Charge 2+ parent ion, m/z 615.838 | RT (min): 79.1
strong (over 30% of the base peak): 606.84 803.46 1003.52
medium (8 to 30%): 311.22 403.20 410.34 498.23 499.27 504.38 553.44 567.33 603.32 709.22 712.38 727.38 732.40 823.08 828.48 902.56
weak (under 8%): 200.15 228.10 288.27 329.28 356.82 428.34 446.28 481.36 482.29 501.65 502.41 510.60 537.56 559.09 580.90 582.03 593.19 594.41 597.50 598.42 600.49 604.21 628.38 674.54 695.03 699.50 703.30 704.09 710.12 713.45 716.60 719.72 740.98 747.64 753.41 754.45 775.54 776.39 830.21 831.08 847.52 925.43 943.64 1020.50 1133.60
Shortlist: {"[Carbamidomethyl]-GLTVAEVTDLR": "toss-up"}
Measured neutral mass: 1229.661 Da
Explained peaks: 200.15 -> a2, 228.10 -> b2, 288.27 -> y2, 311.22 -> b3-H2O, 329.28 -> b3, 403.20 -> y3, 410.34 -> b4-H2O, 428.34 -> b4, 481.36 -> b5-H2O, 502.41 -> y9++, 504.38 -> y4, 603.32 -> y5, 604.21 -> y5 isotope, 606.84 -> precursor-H2O++, 628.38 -> b6, 727.38 -> b7, 732.40 -> y6, 803.46 -> y7, 828.48 -> b8, 902.56 -> y8, 925.43 -> b9-H2O, 1003.52 -> y9

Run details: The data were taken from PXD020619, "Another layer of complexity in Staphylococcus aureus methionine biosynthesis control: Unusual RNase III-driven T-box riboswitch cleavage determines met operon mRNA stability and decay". The biological source of the sample is Staphylococcus aureus subsp. aureus str. Newman. Conditions of this sample: strain: Newman; material: cells; medium: chemically defined medium without methionine; treatment: methionine addition after methionine deprivation; dose: 10 mM methionine; time: 60 min after methionine addition; method: Orbitrap Elite, label-free. Digestion of the proteins employed trypsin. Frag. method: CID. Fragments were measured at unit resolution, so match them within 0.5 m/z.